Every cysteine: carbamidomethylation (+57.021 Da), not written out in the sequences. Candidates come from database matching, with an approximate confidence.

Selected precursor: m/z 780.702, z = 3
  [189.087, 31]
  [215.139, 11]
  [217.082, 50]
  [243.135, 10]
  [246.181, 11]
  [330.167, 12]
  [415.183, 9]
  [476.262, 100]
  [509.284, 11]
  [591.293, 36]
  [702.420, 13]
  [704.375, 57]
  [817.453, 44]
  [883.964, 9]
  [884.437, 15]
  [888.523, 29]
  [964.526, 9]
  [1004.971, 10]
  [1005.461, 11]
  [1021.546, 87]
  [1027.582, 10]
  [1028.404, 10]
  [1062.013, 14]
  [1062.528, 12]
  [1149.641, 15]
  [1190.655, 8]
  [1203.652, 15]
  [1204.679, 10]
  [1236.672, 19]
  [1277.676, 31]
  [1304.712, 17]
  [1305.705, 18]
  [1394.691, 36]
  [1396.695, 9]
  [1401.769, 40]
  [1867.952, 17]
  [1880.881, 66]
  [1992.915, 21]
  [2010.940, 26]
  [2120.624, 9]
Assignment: SELENNQECSKGFILDGFPR (99%)
Calculated monoisotopic mass: 2339.0852 Da | Bonds covered: 12 of 19 | Source protein: Adenylate kinase (ADK1, Q5A4Q1) | Residues: 103-122 | Order not fixed by the main ion series: S1-E2, E4-N5, N6-E8, G17-R20
Peaks accounted for: 189.087 [a2], 215.139 [int EL-CO], 217.082 [b2], 243.135 [int EL], 330.167 [b3], 476.262 [y4], 591.293 [y5], 704.375 [y6], 817.453 [y7], 884.437 [y15^2], 964.526 [y8], 1021.546 [y9], 1062.528 [y18^2], 1149.641 [y10], 1236.672 [y11], 1396.695 [y12], 1992.915 [y17-H2O], 2010.940 [y17]

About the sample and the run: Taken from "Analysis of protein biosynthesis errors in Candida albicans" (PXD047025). Sample source (organism): Candida albicans. Experimental condition: strain: T0; genotype: wild type; material: cells; medium: YPD; time: exponential phase (OD 1.0-1.5). The digesting enzyme was trypsin. MS used: Q Exactive.